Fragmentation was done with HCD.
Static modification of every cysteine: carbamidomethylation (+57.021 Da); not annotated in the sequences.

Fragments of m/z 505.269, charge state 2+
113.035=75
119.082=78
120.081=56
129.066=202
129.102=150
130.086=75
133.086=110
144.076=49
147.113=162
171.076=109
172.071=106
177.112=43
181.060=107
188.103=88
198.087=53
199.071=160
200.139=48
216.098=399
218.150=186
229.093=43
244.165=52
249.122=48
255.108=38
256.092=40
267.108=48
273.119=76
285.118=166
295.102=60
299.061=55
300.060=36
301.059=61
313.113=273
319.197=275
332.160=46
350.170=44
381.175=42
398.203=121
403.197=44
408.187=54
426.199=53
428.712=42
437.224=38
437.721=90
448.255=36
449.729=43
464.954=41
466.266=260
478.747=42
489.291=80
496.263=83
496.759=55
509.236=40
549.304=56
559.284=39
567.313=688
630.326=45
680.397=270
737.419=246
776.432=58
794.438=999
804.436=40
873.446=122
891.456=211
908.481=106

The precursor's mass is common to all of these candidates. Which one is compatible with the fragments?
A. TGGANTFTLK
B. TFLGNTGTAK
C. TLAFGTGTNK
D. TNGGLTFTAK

Answer D: TNGGLTFTAK. Match counts for b and y ions: 4 for A, 5 for B, 3 for C and 11 for D.

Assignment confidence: 99%
Assigned peaks:
y1: 147.11
y2: 218.15
y3: 319.20
y4: 466.27
y5: 567.31
y6: 680.40
y7: 737.42
y8: 794.44
y9: 908.48
b2: 216.10
b3: 273.12
y1-H2O: 129.10
y1-NH3: 130.09
y2-H2O: 200.14
y4-H2O: 448.26
y5-H2O: 549.30
y8-H2O: 776.43
y9-NH3: 891.46
b2-H2O: 198.09
b2-NH3: 199.07
b3-H2O: 255.11
b3-NH3: 256.09
b4-NH3: 313.11
b5-NH3: 426.20
a2: 188.10
precursor-H2O(2+): 496.26
precursor-NH3(2+): 496.76
NG-CO internal: 144.08
NG internal: 172.07
NGG internal: 229.09
TF internal: 249.12
TFT-H2O internal: 332.16
TFT internal: 350.17
immonium F: 120.08